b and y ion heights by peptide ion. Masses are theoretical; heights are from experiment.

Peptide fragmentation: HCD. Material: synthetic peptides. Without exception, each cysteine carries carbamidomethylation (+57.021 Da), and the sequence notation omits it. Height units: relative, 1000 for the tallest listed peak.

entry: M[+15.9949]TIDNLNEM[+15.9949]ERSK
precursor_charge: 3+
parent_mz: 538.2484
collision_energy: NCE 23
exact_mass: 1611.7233
msms:
  147.11: 142  # y1
  249.09: 217  # b2
  333.67: 25  # y5^2
  362.17: 62  # b3
  455.21: 81  # y7^2
  477.20: 32  # b4
  511.75: 103  # y8^2
  568.77: 180  # y9^2
  626.29: 889  # y10^2
  682.83: 1000  # y11^2
  733.35: 495  # y12^2
  795.37: 27  # y6

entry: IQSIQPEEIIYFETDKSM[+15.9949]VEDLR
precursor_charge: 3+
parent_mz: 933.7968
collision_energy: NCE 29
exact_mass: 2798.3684
msms:
  175.12: 143  # y1
  242.15: 635  # b2
  288.20: 449  # y2
  329.18: 510  # b3
  403.23: 58  # y3
  442.27: 57  # b4
  824.88: 72  # y13^2
  865.41: 146  # y7
  881.42: 141  # y14^2
  925.46: 259  # b8
  937.96: 68  # y15^2
  993.50: 153  # y8
  1115.53: 1000  # y18^2
  1179.56: 157  # y19^2
  1209.58: 104  # y10
  1236.10: 82  # y20^2
  1279.62: 375  # y21^2
  1338.62: 114  # y11
  1485.69: 90  # y12
  1648.75: 142  # y13
  1761.84: 77  # y14

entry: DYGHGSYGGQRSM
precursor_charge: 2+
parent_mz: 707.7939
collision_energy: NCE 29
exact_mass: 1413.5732
msms:
  150.06: 8  # y1
  237.09: 23  # y2
  279.10: 52  # b2
  336.12: 27  # b3
  393.19: 50  # y3
  471.71: 5  # y9^2
  473.18: 386  # b4
  521.25: 25  # y4
  530.20: 183  # b5
  540.24: 835  # y10^2
  568.75: 751  # y11^2
  578.27: 80  # y5
  589.75: 135  # b11^2
  617.23: 135  # b6
  633.27: 122  # b12^2
  635.29: 314  # y6
  650.28: 683  # y12^2
  780.29: 78  # b7
  798.36: 217  # y7
  837.32: 33  # b8
  885.39: 267  # y8
  894.34: 17  # b9
  942.41: 1000  # y9
  1022.40: 23  # b10
  1079.47: 58  # y10
  1136.49: 84  # y11

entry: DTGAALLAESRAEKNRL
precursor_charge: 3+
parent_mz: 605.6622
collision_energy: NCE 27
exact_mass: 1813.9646
msms:
  132.10: 8  # y1
  217.08: 258  # b2
  265.67: 2  # y4^2
  274.10: 178  # b3
  288.20: 2  # y2
  345.14: 197  # b4
  365.71: 2  # y6^2
  402.25: 5  # y3
  416.18: 168  # b5
  443.76: 11  # y7^2
  487.28: 92  # y8^2
  529.26: 85  # b6
  530.34: 21  # y4
  543.28: 5  # b11^2
  551.80: 100  # y9^2
  578.80: 16  # b12^2
  587.32: 507  # y10^2
  642.35: 29  # b7
  643.86: 742  # y11^2
  659.38: 5  # y5
  700.40: 637  # y12^2
  713.38: 8  # b8
  730.42: 15  # y6
  735.92: 840  # y13^2
  771.44: 212  # y14^2
  799.95: 1000  # y15^2
  842.44: 3  # b16^2
  850.48: 9  # y16^2

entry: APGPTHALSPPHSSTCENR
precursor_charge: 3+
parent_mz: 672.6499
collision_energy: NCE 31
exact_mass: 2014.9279
msms:
  169.10: 318  # b2
  175.12: 155  # y1
  289.16: 346  # y2
  465.25: 99  # b10^2
  495.71: 154  # y8^2
  544.23: 134  # y9^2
  582.30: 127  # b12^2
  592.76: 993  # y10^2
  632.32: 97  # b7
  679.28: 108  # y5
  745.40: 92  # b8
  766.31: 400  # y6
  796.87: 111  # y14^2
  832.43: 432  # b9
  853.35: 1000  # y7
  924.43: 329  # y17^2
  990.41: 273  # y8
  1087.46: 143  # y9
  1184.51: 153  # y10

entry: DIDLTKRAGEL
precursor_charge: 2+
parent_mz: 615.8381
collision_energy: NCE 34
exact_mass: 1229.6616
msms:
  132.10: 59  # y1
  229.12: 689  # b2
  261.14: 14  # y2
  318.17: 11  # y3
  337.20: 15  # y6^2
  344.15: 990  # b3
  387.73: 164  # y7^2
  389.20: 16  # y4
  421.74: 26  # b7^2
  444.27: 443  # y8^2
  457.23: 69  # b4
  485.77: 22  # b9^2
  501.78: 939  # y9^2
  545.30: 279  # y5
  550.29: 177  # b10^2
  558.32: 342  # y10^2
  673.40: 480  # y6
  774.45: 1000  # y7
  842.47: 43  # b7
  887.53: 430  # y8
  913.51: 12  # b8
  970.53: 27  # b9
  1002.56: 958  # y9
  1099.57: 25  # b10

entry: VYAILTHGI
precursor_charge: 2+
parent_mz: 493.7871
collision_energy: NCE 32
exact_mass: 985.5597
msms:
  132.10: 589  # y1
  263.14: 787  # b2
  326.18: 1000  # y3
  334.18: 403  # b3
  427.23: 555  # y4
  428.24: 101  # b8^2
  540.31: 470  # y5
  653.40: 401  # y6
  724.44: 903  # y7
  887.50: 257  # y8

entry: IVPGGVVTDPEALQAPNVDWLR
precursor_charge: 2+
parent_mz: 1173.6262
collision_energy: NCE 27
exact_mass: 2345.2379
msms:
  175.12: 34  # y1
  213.16: 29  # b2
  288.20: 12  # y2
  310.21: 2  # b3
  424.26: 27  # b5
  474.28: 65  # y3
  523.32: 67  # b6
  589.31: 39  # y4
  622.39: 53  # b7
  688.38: 6  # y5
  723.44: 22  # b8
  754.90: 12  # y13^2
  802.42: 6  # y6
  812.41: 3  # y14^2
  838.47: 58  # b9
  899.47: 189  # y7
  912.47: 7  # y16^2
  935.52: 2  # b10
  962.00: 2  # y17^2
  970.51: 125  # y8
  990.51: 6  # y18^2
  1019.02: 4  # y19^2
  1064.56: 6  # b11
  1067.55: 1000  # y20^2
  1098.57: 77  # y9
  1117.08: 19  # y21^2
  1135.60: 15  # b12
  1211.65: 53  # y10
  1248.68: 14  # b13
  1282.69: 37  # y11
  1376.74: 11  # b14
  1411.73: 9  # y12
  1447.78: 21  # b15
  1508.79: 288  # y13
  1623.81: 52  # y14
  1724.86: 79  # y15
  1757.94: 3  # b18
  1823.93: 38  # y16
  1980.02: 3  # y18

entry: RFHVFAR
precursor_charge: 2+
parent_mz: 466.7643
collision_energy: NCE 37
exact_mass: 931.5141
msms:
  175.12: 1000  # y1
  393.22: 70  # y3
  441.24: 210  # b3
  492.29: 95  # y4
  540.30: 77  # b4
  629.35: 191  # y5
  776.42: 79  # y6

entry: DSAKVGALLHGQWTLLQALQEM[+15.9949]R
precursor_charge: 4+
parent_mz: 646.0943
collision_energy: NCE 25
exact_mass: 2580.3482
msms:
  175.12: 32  # y1
  290.13: 44  # y4^2
  322.15: 69  # y2
  346.67: 152  # y5^2
  382.19: 92  # y6^2
  446.22: 115  # y7^2
  451.20: 215  # y3
  488.92: 51  # b14^3
  501.27: 26  # b5
  502.76: 78  # y8^2
  526.62: 59  # b15^3
  564.31: 207  # b16^3
  579.26: 601  # y4
  589.32: 41  # b12^2
  607.00: 93  # b17^3
  630.68: 287  # b18^3
  682.36: 77  # b13^2
  692.34: 387  # y5
  732.88: 296  # b14^2
  754.07: 40  # b21^3
  763.38: 463  # y6
  789.43: 1000  # b15^2
  845.97: 413  # b16^2
  855.49: 28  # b9
  891.44: 272  # y7
  910.00: 225  # b17^2
  945.52: 245  # b18^2
  1002.06: 21  # b19^2
  1004.52: 30  # y8
  1177.63: 18  # b12